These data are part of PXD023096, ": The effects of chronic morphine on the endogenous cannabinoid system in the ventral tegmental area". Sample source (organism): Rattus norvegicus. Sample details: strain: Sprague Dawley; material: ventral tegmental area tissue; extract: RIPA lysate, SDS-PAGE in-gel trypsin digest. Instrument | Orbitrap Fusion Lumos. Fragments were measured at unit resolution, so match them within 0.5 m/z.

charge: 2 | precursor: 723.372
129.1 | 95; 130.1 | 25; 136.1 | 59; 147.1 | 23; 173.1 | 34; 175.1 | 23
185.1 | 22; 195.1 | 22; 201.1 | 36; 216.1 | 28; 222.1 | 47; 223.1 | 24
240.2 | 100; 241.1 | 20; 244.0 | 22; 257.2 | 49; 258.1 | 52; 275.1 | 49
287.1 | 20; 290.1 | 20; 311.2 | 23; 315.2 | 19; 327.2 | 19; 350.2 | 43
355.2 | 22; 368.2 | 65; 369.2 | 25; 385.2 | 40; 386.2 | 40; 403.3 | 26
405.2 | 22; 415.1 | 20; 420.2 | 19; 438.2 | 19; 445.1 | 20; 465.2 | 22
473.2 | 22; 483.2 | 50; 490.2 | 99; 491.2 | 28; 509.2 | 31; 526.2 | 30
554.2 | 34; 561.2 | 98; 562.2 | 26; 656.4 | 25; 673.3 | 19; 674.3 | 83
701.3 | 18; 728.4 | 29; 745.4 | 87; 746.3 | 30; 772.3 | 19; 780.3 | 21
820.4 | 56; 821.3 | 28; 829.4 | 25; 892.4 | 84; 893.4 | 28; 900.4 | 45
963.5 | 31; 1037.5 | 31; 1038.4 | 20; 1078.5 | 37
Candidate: [Ammonia-loss]-QKQDAFALASQQK (high, 99%)
Mods: ammonia loss on the N-terminus
Molecular formula: C63H100N18O21
Calculated monoisotopic mass: 1444.7310 Da
Share of listed intensity explained: 60%
Precursor neutral mass: 1444.729 Da
Peak identities: y1 = 147.1, y2 = 275.1, y3 = 403.3, y4 = 490.2, y5 = 561.2, y6 = 674.3, y7 = 745.4, y8 = 892.4, y9 = 963.5, y10 = 1078.5, b2 = 240.2, b3 = 368.2, b4 = 483.2, b5 = 554.2, b6 = 701.3, b7 = 772.3, y1-18 = 129.1, y2-18 = 257.2, y3-18 = 385.2, y6-18 = 656.4, b2-18 = 222.1, b3-18 = 350.2, b4-18 = 465.2, a5 = 526.2, a6 = 673.3, y4-17 or y9-18(2+) = 473.2, y4 M+1 = 491.2, y5 M+1 = 562.2, y7 M+1 = 746.3, y8 M+1 = 893.4